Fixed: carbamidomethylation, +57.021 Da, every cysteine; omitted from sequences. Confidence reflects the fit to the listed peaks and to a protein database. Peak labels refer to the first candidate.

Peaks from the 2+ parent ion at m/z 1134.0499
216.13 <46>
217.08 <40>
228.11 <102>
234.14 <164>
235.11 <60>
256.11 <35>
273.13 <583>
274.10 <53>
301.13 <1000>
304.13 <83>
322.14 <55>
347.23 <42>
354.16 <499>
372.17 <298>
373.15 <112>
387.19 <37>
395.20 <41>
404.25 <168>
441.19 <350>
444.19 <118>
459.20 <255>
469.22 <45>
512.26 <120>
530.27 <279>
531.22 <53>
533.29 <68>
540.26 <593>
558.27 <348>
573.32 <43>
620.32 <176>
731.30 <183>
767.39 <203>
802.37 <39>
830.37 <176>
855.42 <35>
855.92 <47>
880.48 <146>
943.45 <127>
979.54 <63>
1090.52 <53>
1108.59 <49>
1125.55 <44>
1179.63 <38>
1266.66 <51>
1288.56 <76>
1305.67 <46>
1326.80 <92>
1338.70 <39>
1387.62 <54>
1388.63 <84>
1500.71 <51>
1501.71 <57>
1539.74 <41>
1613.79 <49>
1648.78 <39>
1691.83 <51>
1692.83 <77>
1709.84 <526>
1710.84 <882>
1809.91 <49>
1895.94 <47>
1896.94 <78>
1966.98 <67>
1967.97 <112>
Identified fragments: y2 at 234.14, y3 at 347.23, y4 at 404.25, y5 at 533.29, y6 at 620.32, y7 at 767.39, y8 at 880.48, y9 at 979.54, y10 at 1108.59, y11 at 1179.63, y12 at 1266.66, y16 at 1709.84, y16 2+ at 855.42, y18 at 1895.94, y19 at 1966.98, b2 at 301.13, b3 at 372.17, b4 at 459.20, b5 at 558.27, b12 at 1288.56, b13 at 1387.62, b14 at 1500.71, y2-H2O at 216.13, y16-H2O at 1691.83, b3-H2O at 354.16, b4-H2O at 441.19, b5-H2O at 540.26, a2 at 273.13, a5 at 530.27, parent-NH3 2+ at 1125.55, internal SE at 217.08, internal YA at 235.11, internal SEG at 274.10, internal YAS-H2O at 304.13, internal YAS at 322.14, internal PGW[+31.9898] at 373.15, internal SAEV at 387.19, internal PGW[+31.9898]A at 444.19, internal PGW[+31.9898]AS at 531.22, y16 2+ isotope at 855.92, b13 isotope at 1388.63, b14 isotope at 1501.71, y16-H2O isotope at 1692.83, y16 isotope at 1710.84, y18 isotope at 1896.94, y19 isotope at 1967.97
Possible identities:
- HYASVPGW[+31.9898]ASAEVIFSEGLSK (fairly high)
Mods: dioxidation on W8; Chemical formula: C103H151N25O33; Share of listed intensity explained: 86%; Bond coverage: 15 of 20; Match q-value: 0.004; From protein: Extracellular solute-binding protein family 1 (Cthe_1020, A3DE73); Protein positions: 402-422; Species: Acetivibrio thermocellus; Neutral mass: 2266.085 Da

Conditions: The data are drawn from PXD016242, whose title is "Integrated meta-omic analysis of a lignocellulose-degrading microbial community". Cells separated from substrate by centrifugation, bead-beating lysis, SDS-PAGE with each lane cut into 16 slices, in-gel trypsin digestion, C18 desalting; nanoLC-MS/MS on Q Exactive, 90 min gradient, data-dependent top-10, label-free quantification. Recorded for this sample: organism: SEM1b microbial consortium (Ruminiclostridium thermocellum, Coprothermobacter proteolyticus, Methanothermobacter thermautotrophicus and others); material: cells from culture; medium: spruce cellulose medium; time: 13 h. The digest was prepared with trypsin. MS/MS on Q Exactive, fragmentation by HCD.